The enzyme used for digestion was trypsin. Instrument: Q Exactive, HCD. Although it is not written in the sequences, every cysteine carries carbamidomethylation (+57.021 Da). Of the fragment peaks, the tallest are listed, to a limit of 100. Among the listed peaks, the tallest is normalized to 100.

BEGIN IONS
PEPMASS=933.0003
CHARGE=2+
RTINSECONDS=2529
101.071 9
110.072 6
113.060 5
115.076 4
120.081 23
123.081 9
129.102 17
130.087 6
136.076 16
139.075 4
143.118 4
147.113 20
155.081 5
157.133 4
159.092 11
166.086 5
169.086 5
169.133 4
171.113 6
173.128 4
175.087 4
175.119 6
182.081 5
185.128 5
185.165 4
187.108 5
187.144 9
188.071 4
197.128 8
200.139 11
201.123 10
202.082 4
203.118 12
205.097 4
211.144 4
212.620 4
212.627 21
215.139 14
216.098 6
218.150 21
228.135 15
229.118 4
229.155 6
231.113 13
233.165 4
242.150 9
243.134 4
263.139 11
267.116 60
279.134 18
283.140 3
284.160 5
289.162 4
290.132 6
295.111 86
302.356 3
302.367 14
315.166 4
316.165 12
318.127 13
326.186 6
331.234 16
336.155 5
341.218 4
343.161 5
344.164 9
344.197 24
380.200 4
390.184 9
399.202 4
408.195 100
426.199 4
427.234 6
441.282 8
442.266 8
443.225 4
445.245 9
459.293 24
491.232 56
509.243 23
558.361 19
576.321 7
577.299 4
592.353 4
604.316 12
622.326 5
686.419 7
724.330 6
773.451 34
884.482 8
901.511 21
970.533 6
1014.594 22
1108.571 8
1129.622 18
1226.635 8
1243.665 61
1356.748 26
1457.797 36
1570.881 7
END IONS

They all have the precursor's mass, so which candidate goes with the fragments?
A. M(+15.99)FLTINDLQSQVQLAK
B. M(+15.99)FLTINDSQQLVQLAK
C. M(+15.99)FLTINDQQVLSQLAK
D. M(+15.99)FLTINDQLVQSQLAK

A. How many b and y ions does each candidate match? 18 for A, 15 for B, 14 for C and 15 for D.

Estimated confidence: confident, 99%
Identified fragments:
| m/z | ion |
|---|---|
| 101.071 | Q immonium |
| 120.081 | F immonium |
| 129.102 | y1-H2O |
| 130.087 | y1-NH3 |
| 147.113 | y1 |
| 157.133 | int. LA-CO |
| 185.128 | int. LA |
| 187.144 | int. LT-CO |
| 197.128 | int. LT-H2O |
| 200.139 | y2-H2O |
| 201.123 | y2-NH3 |
| 215.139 | int. LT |
| 216.098 | int. QS |
| 218.150 | y2 |
| 228.135 | int. IN |
| 229.118 | int. DL |
| 231.113 | b2-CH4SO |
| 242.150 | int. LQ |
| 267.116 | a2 |
| 295.111 | b2 |
| 315.166 | int. SQV |
| 331.234 | y3 |
| 341.218 | int. VQL |
| 343.161 | int. IND |
| 344.197 | b3-CH4SO |
| 380.200 | a3 |
| 390.184 | b3-H2O |
| 408.195 | b3 |
| 441.282 | y4-H2O |
| 442.266 | y4-NH3 |
| 443.225 | int. QSQV |
| 445.245 | b4-CH4SO |
| 459.293 | y4 |
| 491.232 | b4-H2O |
| 509.243 | b4 |
| 558.361 | y5 |
| 604.316 | b5-H2O |
| 622.326 | b5 |
| 686.419 | y6 |
| 773.451 | y7 |
| 884.482 | y8-NH3 |
| 901.511 | y8 |
| 1014.594 | y9 |
| 1129.622 | y10 |
| 1226.635 | y11-NH3 |
| 1243.665 | y11 |
| 1356.748 | y12 |
| 1457.797 | y13 |
| 1570.881 | y14 |